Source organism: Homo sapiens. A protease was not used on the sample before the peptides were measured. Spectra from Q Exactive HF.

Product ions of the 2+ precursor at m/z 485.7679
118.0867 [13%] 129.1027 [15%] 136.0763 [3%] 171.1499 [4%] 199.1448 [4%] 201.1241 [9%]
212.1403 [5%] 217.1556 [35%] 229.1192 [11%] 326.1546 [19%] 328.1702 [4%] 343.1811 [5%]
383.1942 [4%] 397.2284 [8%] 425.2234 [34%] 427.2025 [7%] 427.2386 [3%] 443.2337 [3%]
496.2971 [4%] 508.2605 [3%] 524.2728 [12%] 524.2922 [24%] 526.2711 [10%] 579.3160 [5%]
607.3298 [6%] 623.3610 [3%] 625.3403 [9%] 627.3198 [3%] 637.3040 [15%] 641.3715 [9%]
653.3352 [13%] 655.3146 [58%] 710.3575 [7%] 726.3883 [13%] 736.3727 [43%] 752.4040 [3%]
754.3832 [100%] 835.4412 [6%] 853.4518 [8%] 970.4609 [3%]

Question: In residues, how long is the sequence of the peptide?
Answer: 9 amino acid residues.

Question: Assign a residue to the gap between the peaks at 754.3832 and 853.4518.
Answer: Spacing 99.0686 -> valine (V), residue mass 99.0684.

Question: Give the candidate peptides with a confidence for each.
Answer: VETPPMVVV
P(correct): 0.98

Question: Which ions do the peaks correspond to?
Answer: 754.3832 b7+, 655.3146 b6+, 736.3727 b7-H2O+, 217.1556 y2+, 425.2234 PPMV internal, 524.2922 PPMVV internal, 326.1546 PPM internal, 637.3040 b6-H2O+, 726.3883 a7+, 118.0867 y1+, 524.2728 b5+, 229.1192 b2+, 201.1241 a2+, 641.3715 y6+, 853.4518 b8+, 427.2025 TPPM internal, 835.4412 b8-H2O+, 199.1448 y2-H2O+, 328.1702 PMV internal, 427.2386 PMVV internal, 627.3198 a6+

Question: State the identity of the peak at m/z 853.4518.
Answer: At m/z 853.4518 the ion is b8+, which denotes the first 8 residues (VETPPMVV), charge 1+.